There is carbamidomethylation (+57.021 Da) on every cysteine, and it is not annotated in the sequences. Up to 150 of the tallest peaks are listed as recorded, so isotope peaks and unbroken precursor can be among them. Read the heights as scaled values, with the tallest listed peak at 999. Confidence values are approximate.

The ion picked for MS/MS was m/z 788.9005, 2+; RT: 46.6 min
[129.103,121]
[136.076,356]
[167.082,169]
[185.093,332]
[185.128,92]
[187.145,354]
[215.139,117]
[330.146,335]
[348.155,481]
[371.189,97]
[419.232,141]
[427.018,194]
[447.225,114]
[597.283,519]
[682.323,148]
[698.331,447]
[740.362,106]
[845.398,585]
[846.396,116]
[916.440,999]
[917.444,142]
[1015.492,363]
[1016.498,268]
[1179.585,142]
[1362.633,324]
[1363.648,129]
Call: ITPSYVAFTPEGER[+10.0083]
Assignment confidence: almost certain, 99%
Modifications: a heavy SILAC label on R14; Molecular formula: C65[13C]6H107N13[15N]4O23; Theoretical neutral mass: 1575.7808 Da; Mass error: +3.6 ppm; Share of listed intensity explained: 88%; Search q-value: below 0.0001
Fragment ions:
916.440  y8
845.398  y7
597.283  y5
348.155  int. PSY
698.331  y6
1015.492  y9
136.076  imm(Y)
187.145  a2
330.146  int. PSY-H2O
185.093  int. PS
1362.633  y12
1016.498  y9 iso1
167.082  int. PS-H2O
917.444  y8 iso1
1363.648  y12 iso1
215.139  b2
846.396  y7 iso1
447.225  int. PSYV
371.189  y3
185.128  y1

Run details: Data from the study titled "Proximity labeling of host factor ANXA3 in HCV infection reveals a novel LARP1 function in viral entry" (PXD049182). Sample conditions: organism: Homo sapiens; hepatitis C virus; strain: Huh7.5; material: cell lysate streptavidin pull-down; extract: biotinylated proteins, streptavidin enrichment, in-gel trypsin digest. Digestion protease: trypsin. Instrument used: Q Exactive. Fragmentation used: HCD.